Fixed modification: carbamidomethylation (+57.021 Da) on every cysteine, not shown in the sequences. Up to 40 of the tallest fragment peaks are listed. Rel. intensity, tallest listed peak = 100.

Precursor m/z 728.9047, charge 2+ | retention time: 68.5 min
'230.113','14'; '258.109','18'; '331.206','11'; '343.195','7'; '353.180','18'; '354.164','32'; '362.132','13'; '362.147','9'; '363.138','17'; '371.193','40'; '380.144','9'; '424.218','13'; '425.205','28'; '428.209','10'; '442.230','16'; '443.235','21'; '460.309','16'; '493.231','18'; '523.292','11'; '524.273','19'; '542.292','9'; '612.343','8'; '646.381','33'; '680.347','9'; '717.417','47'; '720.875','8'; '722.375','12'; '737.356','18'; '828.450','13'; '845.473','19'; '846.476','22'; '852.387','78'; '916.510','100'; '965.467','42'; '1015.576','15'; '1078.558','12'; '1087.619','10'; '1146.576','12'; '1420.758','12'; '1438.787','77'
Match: QELAVAQAGELISK (near certain)
Modifications: none | Molecular formula: C63H109N17O22 | Theoretical neutral mass: 1455.7933 Da | Precursor mass error: +1.1 ppm | Residues whose order the peaks leave open: Q1-E2, G9-E10, L11-K14
Marked peaks: 230.113 is a2+ | 258.109 is b2+ | 343.195 is a3+ | 353.180 is b3-H2O+ | 354.164 is b3-NH3+ | 371.193 is b3+ | 424.218 is b4-H2O+ | 425.205 is b4-NH3+ | 442.230 is b4+ | 460.309 is y4+ | 523.292 is b5-H2O+ | 524.273 is b5-NH3+ | 612.343 is b6+ | 646.381 is y6+ | 717.417 is y7+ | 722.375 is b7-H2O+ | 828.450 is y8-NH3+ | 845.473 is y8+ | 916.510 is y9+ | 1015.576 is y10+

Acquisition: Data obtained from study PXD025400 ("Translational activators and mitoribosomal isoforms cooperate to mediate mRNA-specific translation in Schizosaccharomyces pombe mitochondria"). Sample species: Schizosaccharomyces pombe 927. The sample: material: mitochondria; extract: anti-cMyc immunoprecipitate. The protease used was trypsin. Tandem mass spectra were obtained on timsTOF Pro.